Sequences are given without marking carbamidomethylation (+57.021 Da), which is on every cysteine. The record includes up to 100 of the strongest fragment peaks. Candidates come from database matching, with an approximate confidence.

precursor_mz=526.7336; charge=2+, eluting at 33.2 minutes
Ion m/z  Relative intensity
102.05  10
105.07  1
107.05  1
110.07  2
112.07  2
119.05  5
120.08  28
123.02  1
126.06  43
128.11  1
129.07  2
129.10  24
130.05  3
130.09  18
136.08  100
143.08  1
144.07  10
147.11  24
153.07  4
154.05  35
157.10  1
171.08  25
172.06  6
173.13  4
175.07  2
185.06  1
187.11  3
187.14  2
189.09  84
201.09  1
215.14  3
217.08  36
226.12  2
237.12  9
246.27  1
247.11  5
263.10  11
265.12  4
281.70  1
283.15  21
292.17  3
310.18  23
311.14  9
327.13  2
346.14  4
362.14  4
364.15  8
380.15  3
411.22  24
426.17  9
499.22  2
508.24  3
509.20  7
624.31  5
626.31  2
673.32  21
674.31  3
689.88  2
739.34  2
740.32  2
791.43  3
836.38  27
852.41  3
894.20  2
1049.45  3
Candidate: SEYFDTYK
Conf.: confident, 99%
Mods: none
Molecular formula: C49H65N9O17
Calculated monoisotopic mass: 1051.4498 Da
Matched intensity: 72%
Bonds covered: 5 of 7
Protein: Uncharacterized protein (TPE_1918, S5ZP45)
Residues the ladder does not order: S1-E2, F4-D5
Assignments: 102.05 (immonium E), 120.08 (immonium F), 129.10 (y1-H2O), 130.09 (y1-NH3), 136.08 (immonium Y), 147.11 (y1), 189.09 (a2), 217.08 (b2), 237.12 (internal-TY-CO), 247.11 (internal-TY-H2O), 263.10 (internal-FD), 265.12 (internal-TY), 283.15 (internal-YF-CO), 292.17 (y2-H2O), 310.18 (y2), 311.14 (internal-YF), 346.14 (internal-FDT-H2O), 362.14 (b3-H2O), 364.15 (internal-FDT), 380.15 (b3), 411.22 (y3), 426.17 (internal-YFD), 508.24 (y4-H2O), 509.20 (b4-H2O), 673.32 (y5), 836.38 (y6)

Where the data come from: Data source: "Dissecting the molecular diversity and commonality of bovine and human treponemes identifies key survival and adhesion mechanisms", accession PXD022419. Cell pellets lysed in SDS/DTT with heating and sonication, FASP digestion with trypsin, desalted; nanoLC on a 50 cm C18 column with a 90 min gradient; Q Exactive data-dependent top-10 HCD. Recorded for this sample: organism: Treponema pedis; material: cell pellet. Digest: trypsin. Instrument: Q Exactive.